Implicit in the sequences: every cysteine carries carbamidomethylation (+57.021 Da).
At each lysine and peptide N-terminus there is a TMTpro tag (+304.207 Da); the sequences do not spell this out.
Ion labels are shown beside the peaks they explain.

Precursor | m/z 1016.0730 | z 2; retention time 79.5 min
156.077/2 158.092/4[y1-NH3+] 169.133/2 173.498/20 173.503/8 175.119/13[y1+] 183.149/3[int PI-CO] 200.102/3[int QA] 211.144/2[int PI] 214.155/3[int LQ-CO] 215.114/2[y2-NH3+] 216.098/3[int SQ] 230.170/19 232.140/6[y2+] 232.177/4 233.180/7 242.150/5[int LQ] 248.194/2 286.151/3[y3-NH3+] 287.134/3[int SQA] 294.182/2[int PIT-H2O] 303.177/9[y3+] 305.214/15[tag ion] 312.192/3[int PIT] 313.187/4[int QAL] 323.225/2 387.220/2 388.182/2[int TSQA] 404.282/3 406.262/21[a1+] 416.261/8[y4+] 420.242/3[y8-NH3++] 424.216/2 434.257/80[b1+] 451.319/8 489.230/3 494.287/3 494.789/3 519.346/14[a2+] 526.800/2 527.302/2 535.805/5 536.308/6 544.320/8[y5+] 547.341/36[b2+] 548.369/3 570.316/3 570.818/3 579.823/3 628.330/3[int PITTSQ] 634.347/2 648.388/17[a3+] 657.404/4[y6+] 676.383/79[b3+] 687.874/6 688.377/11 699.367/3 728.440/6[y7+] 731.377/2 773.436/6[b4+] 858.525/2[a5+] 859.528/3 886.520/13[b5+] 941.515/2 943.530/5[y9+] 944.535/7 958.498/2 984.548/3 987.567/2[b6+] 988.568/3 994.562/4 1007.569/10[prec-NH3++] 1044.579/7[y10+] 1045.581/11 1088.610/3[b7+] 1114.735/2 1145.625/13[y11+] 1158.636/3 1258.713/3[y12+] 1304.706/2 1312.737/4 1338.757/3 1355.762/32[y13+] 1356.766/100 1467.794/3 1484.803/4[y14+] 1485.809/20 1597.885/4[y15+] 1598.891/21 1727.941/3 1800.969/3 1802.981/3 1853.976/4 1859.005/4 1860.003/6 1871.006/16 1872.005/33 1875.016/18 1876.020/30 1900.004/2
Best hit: ELEPITTSQALQIAGR
Estimated probability: 0.99
PTMs: only the fixed ones; Chemical formula: C82[13C]7H152N22[15N]2O29; Calculated monoisotopic mass: 2030.1333 Da; Mass error: -0.9 ppm; Bonds covered: 14 of 15; Protein: ATP-dependent RNA helicase SUPV3L1, mitochondrial (Supv3l1, Q5EBA1); Residues: 455-470; Taxon: Rattus norvegicus; Neutral mass: 2030.131 Da

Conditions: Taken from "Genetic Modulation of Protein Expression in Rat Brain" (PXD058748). Sample species: Rattus norvegicus. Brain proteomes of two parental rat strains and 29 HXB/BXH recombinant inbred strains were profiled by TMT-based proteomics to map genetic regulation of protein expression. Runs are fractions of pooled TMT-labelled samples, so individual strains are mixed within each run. The digestion used trypsin. MS2 spectra: HCD, acquired on Orbitrap Fusion.